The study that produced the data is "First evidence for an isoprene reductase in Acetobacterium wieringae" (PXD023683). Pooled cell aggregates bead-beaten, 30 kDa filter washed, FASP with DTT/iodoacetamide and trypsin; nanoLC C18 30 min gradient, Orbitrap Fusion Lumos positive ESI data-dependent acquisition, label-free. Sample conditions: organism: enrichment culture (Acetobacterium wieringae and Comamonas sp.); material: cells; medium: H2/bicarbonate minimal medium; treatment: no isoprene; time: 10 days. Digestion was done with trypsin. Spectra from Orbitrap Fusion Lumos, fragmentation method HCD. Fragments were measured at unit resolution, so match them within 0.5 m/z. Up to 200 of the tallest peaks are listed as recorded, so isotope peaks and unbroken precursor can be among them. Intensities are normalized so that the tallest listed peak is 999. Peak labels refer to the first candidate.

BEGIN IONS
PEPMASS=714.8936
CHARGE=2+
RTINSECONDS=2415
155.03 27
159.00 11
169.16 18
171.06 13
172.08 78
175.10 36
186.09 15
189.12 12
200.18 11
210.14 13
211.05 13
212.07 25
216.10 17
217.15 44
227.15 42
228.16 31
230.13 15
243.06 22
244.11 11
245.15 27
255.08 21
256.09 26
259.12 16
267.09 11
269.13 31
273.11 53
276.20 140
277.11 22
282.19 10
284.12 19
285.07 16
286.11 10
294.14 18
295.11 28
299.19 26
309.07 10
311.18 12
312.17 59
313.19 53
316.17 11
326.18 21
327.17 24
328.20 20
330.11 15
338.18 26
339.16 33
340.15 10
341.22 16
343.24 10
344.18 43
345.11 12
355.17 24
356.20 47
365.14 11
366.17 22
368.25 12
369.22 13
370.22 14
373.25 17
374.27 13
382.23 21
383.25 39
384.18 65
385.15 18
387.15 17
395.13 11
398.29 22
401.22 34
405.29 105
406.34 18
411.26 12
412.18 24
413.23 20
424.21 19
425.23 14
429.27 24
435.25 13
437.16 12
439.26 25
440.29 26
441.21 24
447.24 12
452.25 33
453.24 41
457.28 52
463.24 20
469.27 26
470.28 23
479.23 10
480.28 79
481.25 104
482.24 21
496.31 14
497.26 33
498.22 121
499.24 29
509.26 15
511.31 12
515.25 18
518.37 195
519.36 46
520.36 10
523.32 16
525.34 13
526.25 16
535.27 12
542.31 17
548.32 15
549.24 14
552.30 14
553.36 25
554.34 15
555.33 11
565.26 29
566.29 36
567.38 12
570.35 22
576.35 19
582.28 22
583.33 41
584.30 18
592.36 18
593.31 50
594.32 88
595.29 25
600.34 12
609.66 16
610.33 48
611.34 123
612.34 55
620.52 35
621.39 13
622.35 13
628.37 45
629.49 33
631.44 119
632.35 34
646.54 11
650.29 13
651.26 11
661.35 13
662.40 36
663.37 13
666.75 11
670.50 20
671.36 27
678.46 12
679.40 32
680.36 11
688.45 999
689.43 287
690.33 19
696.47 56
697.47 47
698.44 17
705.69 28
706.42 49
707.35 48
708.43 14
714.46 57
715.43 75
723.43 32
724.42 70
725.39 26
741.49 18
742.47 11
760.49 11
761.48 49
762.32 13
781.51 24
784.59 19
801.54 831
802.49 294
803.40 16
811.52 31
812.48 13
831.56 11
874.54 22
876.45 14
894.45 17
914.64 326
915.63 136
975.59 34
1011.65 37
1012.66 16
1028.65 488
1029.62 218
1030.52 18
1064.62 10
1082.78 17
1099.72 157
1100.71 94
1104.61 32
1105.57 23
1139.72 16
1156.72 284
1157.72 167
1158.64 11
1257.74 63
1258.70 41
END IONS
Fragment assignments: 175.10 = y1 +R; 276.20 = y2 +T; 405.29 = y3 +E; 518.37 = y4 +L; 631.44 = y5 +L; 688.45 = y6 +G; 801.54 = y7 +L; 914.64 = y8 +L; 1028.65 = y9 +N; 1099.72 = y10 +A; 1156.72 = y11 +G; 1257.74 = y12 +T; 172.08 = b2 +GN; 273.11 = b3 +T; 401.22 = b5 +GA; 628.37 = b7 +NL; 1011.65 = y9-NH3; 155.03 = b2-NH3; 255.08 = b3-H2O; 256.09 = b3-NH3; 312.17 = b4-H2O; 383.25 = b5-H2O; 384.18 = b5-NH3; 497.26 = b6-H2O; 498.22 = b6-NH3; 610.33 = b7-H2O; 611.34 = b7-NH3; 723.43 = b8-H2O; 724.42 = b8-NH3; 781.51 = b9-NH3; 245.15 = a3; 385.15 = b5-NH3+i; 406.34 = y3+i; 499.24 = b6-NH3+i; 519.36 = y4+i; 612.34 = b7-NH3+i; 632.35 = y5+i; 689.43 = y6+i; 725.39 = b8-NH3+i; 802.49 = y7+i; 915.63 = y8+i; 1012.66 = y9-NH3+i; 1029.62 = y9+i; 1100.71 = y10+i; 1157.72 = y11+i; 1258.70 = y12+i
Sequence: GNTGANLLGLLETR (prob. 0.99)
PTMs: none
Monoisotopic mass: 1427.7732 Da
Mass error: -0.4 ppm
Measured neutral mass: 1427.773 Da